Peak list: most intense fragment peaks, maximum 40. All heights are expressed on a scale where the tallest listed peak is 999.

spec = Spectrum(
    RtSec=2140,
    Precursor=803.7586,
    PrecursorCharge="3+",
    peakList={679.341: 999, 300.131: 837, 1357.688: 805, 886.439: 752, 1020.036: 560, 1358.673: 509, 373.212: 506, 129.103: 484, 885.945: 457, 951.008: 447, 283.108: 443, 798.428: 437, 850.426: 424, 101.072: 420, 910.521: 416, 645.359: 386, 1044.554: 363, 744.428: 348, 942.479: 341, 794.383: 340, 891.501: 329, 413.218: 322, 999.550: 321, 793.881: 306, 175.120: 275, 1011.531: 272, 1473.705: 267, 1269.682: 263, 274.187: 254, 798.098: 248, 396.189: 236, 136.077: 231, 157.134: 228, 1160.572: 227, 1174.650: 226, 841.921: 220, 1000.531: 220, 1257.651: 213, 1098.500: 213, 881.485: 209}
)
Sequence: NGQLLLALNDPTDYHVLEEVR (confidence 0.99)
PTMs: none
Elemental formula: C106H169N29O35
Theoretical neutral mass: 2408.2336 Da
Mass error: +8.5 ppm
Explained intensity: 54%
Bonds covered: 13 of 20
Observed mass: 2408.254 Da
Stretches of unproven order: N1-Q3, N9-D10, P11-D13, L17-E19
Marked peaks: 101.072 Imm-Q | 136.077 Imm-Y | 175.120 y1 | 274.187 y2 | 283.108 b3-NH3 | 300.131 b3 | 396.189 b4-NH3 | 413.218 b4 | 645.359 y5 | 679.341 y11^2+ | 744.428 y6 | 793.881 y13^2+ | 794.383 y13^2+ M+1 | 841.921 y14-NH3^2+ | 850.426 y14^2+ | 881.485 y7 | 885.945 y15^2+ | 942.479 y16^2+ | 1044.554 y8 | 1357.688 y11

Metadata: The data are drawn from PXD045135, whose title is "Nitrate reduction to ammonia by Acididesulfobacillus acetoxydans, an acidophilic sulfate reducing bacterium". Taxonomy: Acididesulfobacillus acetoxydans. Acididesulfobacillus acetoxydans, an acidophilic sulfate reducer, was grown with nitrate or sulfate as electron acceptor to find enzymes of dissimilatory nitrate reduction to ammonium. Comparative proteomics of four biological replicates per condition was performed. The sample: strain: DSM 29876; material: cells; medium: anoxic basal medium with glycerol and yeast extract; time: mid-exponential phase; treatment: nitrate as electron acceptor (20 mM nitrate). Protein cleavage by trypsin. Fragmentation: HCD; instrument: Orbitrap Exploris 480.